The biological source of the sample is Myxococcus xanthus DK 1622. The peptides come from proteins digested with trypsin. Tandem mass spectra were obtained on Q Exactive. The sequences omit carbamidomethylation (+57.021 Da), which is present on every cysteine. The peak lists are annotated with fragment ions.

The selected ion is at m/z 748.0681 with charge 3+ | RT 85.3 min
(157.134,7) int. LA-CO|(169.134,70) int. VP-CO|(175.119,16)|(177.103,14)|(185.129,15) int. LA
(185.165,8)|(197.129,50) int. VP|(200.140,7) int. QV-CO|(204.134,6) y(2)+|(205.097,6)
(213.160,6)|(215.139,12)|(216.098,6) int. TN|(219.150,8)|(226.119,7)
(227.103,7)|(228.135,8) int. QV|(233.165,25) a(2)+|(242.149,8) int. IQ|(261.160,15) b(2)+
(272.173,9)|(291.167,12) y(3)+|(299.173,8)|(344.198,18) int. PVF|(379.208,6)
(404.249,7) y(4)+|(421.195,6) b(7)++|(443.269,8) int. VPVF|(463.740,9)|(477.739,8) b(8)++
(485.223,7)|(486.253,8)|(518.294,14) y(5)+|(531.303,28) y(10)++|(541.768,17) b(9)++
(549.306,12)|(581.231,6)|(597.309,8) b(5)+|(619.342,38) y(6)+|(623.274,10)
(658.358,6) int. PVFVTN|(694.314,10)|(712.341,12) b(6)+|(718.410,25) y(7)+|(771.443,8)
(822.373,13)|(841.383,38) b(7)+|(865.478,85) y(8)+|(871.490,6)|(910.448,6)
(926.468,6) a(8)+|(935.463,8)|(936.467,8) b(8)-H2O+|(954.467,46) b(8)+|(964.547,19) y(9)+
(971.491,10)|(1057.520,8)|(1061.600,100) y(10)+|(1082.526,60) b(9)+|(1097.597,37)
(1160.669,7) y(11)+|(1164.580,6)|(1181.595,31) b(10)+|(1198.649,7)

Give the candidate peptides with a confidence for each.
FLAQHDEIQVPVFVTNLSGK - very strong